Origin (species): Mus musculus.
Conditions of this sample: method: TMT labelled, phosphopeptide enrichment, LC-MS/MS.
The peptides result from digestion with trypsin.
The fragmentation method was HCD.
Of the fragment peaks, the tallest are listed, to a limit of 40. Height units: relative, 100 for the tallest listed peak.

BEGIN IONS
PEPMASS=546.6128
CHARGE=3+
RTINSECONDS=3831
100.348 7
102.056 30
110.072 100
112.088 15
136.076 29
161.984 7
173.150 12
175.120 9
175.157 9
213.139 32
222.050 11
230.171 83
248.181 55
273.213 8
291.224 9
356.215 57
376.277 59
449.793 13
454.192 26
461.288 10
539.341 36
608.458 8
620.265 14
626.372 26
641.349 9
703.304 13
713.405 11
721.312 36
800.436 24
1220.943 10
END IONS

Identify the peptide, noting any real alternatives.
[TMT6plex]-GS[Phospho]PSTVSSSYK[TMT6plex]
Conf.: secure, 99%

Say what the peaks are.
tag ion	230.171
y1	376.277
b2-H3PO4	356.215
y2	539.341
b5-H2O	721.312
immonium Y	136.076
b2	454.192
y3	626.372
y5	800.436
b4-H2O	620.265
y4	713.405
b5-H3PO4	641.349

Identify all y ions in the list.
y1, y2, y3, y4 and y5.

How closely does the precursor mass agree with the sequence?
m/z calculated: 546.6111. Resulting error: +3.1 ppm.

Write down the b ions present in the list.
b2.

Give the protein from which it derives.
Neurofilament medium polypeptide (Nefm, P08553), residues 43 to 53.